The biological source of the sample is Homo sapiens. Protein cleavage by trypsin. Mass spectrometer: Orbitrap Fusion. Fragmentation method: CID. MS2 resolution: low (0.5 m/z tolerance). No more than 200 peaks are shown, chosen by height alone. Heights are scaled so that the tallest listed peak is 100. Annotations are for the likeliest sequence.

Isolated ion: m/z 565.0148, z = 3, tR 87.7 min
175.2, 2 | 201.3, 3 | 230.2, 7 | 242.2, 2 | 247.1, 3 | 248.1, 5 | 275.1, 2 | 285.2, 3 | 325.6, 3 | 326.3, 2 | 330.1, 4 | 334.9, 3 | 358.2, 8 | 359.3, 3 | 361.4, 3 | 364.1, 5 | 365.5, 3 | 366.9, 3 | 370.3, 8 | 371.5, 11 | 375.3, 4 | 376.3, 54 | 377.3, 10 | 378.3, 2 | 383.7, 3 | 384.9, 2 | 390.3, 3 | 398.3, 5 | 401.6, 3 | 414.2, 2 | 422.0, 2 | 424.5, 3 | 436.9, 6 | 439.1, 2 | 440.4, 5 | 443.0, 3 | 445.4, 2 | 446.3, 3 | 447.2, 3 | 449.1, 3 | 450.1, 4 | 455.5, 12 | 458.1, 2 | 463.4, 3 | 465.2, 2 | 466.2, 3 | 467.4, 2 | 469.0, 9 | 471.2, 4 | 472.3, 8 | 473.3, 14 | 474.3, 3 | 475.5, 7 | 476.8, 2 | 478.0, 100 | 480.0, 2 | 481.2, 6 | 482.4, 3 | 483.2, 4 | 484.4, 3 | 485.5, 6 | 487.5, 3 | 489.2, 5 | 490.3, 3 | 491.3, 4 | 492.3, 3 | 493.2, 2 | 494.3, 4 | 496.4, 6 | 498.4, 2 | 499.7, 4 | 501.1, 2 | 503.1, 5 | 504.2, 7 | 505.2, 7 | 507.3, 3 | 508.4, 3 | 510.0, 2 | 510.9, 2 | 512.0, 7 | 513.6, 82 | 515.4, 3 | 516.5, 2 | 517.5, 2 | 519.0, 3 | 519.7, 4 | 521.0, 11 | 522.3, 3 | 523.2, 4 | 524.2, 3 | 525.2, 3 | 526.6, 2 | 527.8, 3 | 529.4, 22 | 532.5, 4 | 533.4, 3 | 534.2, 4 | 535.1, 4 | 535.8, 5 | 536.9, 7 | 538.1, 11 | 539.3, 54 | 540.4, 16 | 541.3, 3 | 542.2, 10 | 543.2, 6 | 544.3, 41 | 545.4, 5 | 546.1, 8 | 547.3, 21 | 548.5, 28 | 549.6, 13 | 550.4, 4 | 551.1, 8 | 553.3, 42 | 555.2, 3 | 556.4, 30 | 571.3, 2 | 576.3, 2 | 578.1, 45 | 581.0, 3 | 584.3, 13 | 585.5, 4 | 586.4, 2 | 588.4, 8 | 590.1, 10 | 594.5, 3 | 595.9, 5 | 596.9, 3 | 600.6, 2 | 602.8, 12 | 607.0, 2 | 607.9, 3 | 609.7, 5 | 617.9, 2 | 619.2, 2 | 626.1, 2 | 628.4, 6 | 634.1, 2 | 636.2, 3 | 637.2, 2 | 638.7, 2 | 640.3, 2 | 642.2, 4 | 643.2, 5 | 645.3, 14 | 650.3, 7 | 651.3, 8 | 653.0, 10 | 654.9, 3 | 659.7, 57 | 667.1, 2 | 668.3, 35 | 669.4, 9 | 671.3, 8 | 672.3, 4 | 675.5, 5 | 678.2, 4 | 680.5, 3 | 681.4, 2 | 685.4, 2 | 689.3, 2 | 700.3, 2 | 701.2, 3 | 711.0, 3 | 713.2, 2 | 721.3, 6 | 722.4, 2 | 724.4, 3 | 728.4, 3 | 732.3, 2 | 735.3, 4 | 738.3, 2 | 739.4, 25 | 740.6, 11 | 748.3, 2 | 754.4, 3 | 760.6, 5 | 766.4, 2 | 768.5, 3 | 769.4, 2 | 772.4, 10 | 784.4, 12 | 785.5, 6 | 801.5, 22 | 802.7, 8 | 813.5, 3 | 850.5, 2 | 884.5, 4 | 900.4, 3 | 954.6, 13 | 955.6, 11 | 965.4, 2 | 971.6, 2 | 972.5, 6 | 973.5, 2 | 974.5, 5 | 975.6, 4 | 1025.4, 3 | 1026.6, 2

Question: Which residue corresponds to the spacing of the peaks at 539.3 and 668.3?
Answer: Delta = 129.0; match: glutamate (E) (residue mass 129.0).

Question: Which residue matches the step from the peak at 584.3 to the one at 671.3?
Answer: Difference 87.0, in line with serine (S) (residue mass 87.0).

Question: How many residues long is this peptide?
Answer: The peptide has 10 residues.

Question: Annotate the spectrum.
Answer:
y1: 376.3
y1 isotope: 377.3
y5^2: 455.5
b6-H2O^2: 469.0
b2: 471.2
b6^2: 478.0
b7^2: 513.6
y2: 539.3
y2 isotope: 540.4
a3: 556.4
b8^2: 578.1
b3: 584.3
b3 isotope: 585.5
y8-H2O^2: 602.8
b9^2: 659.7
y3: 668.3
y3 isotope: 669.4
b4: 671.3
b4 isotope: 672.3
y4: 739.4
b5: 784.4
b5 isotope: 785.5
b6: 954.6

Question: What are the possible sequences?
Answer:
  [TMT6plex]-QLLSLK[Acetyl]AEYK[TMT6plex] (confidence 99%)

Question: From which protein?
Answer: Bifunctional glutamate/proline--tRNA ligase (EPRS1, P07814), residues 783 to 792.

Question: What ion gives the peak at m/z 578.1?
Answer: m/z 578.1: b8^2, the first 8 residues (QLLSLKAE), charge 2+.

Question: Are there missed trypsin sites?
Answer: It has none.

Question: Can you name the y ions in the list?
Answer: y1, y2, y3, y4 and y5.